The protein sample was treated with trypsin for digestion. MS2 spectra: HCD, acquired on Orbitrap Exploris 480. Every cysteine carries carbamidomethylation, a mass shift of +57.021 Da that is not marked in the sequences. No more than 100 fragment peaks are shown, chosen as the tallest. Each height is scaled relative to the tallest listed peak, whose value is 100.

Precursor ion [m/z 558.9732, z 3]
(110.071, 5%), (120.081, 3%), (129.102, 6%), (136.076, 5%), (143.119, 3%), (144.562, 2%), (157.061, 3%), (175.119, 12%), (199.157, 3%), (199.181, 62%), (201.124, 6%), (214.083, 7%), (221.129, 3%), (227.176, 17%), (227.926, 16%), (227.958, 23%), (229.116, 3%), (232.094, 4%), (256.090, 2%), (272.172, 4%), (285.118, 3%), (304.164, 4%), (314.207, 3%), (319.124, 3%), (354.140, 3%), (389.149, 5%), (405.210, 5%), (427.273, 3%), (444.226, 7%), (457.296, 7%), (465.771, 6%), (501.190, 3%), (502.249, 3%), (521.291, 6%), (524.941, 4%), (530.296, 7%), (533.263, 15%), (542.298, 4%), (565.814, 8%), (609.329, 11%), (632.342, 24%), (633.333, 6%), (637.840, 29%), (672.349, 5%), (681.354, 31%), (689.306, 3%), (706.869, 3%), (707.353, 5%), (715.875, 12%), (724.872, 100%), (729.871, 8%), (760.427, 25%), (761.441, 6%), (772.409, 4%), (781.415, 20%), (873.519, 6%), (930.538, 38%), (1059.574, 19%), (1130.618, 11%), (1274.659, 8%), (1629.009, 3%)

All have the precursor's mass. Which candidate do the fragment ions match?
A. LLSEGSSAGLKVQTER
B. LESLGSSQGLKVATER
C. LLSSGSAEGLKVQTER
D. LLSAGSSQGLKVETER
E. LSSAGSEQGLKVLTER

LLSSGSAEGLKVQTER, choice C.

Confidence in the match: 0.99
Fragment assignments: 724.872 y14 2+ | 199.181 a2 | 930.538 y8 | 681.354 y13 2+ | 637.840 y12 2+ | 760.427 y6 | 632.342 y5 | 781.415 y15 2+ | 1059.574 y9 | 227.176 b2 | 533.263 y4 | 715.875 y14-H2O 2+ | 175.119 y1 | 1130.618 y10 | 609.329 y11 2+ | 565.814 y10 2+ | 1274.659 y12 | 214.083 int(SSG-H2O) | 530.296 y9 2+ | 465.771 y8 2+ | 201.124 int(LS) | 873.519 y7 | 521.291 y9-H2O 2+ | 405.210 y3 | 672.349 y13-H2O 2+ | 304.164 y2 | 232.094 int(SSG) | 772.409 y15-H2O 2+ | 314.207 b3 | 319.124 int(SSGS)